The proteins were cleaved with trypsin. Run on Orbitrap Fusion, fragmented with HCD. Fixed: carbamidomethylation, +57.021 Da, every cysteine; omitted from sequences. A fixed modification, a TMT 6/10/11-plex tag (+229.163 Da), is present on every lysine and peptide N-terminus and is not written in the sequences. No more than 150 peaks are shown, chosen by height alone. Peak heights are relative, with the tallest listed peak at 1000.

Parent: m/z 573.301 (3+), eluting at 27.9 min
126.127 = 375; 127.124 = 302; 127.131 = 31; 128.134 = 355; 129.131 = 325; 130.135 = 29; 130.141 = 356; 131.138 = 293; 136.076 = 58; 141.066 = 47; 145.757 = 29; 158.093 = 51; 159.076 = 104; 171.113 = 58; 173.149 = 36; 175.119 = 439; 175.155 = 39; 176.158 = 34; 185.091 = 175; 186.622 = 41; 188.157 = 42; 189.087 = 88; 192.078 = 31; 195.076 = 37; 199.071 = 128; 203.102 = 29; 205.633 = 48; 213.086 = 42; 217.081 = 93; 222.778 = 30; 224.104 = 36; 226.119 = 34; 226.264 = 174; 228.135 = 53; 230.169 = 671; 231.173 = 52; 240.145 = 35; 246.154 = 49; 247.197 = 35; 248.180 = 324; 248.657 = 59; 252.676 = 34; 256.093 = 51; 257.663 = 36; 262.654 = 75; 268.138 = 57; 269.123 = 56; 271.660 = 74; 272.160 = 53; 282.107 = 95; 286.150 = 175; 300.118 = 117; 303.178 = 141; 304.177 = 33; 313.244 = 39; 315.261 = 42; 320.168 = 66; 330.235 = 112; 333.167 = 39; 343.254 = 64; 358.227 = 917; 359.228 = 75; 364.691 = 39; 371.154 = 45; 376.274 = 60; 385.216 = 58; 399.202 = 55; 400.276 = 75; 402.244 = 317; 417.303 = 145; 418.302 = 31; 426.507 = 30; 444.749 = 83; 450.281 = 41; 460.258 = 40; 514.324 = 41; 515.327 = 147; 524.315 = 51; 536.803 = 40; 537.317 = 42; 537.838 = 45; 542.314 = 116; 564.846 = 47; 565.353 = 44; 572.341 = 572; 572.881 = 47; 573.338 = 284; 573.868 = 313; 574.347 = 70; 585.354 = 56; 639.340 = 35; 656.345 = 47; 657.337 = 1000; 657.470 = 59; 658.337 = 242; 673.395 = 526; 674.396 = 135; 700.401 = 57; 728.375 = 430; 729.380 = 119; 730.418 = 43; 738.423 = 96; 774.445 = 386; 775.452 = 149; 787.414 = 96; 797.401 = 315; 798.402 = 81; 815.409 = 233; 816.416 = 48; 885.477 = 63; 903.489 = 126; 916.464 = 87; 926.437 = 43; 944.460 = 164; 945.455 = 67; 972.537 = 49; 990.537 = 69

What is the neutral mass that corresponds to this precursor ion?
Result 1716.881 Da; calc: (m/z − 1.00728) × 3.

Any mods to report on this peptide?
No.

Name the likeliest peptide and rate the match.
{"QPSDASETTGLVQR": 0.99}

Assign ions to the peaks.
ion	m/z
reporter ion	126.127
reporter ion	127.124
reporter ion	127.131
reporter ion	128.134
reporter ion	129.131
reporter ion	130.135
reporter ion	130.141
reporter ion	131.138
int. AS-H2O	141.066
y1-NH3	158.093
int. AS	159.076
int. GL	171.113
y1	175.119
int. PS	185.091
int. SE-CO	189.087
int. SE-H2O	199.071
int. TT	203.102
int. SE	217.081
int. VQ	228.135
whole tag	230.169
whole tag+i	231.173
int. TGL	272.160
int. PSD-H2O	282.107
y2-NH3	286.150
int. PSD	300.118
y2	303.178
a1	330.235
b1	358.227
b1+i	359.228
int. PSDA	371.154
y3-NH3	385.216
y3	402.244
a3	514.324
y4	515.327
b3	542.314
b4-H2O	639.340
b4	657.337
b4+i	658.337
y6	673.395
y6+i	674.396
b5	728.375
b5+i	729.380
y7	774.445
y7+i	775.452
a6	787.414
b6-H2O	797.401
b6-H2O+i	798.402
b6	815.409
b6+i	816.416
y8-H2O	885.477
y8	903.489
b7-H2O	926.437
b7	944.460
y9	990.537

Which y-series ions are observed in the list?
y1, y2, y3, y4, y6, y7, y8 and y9.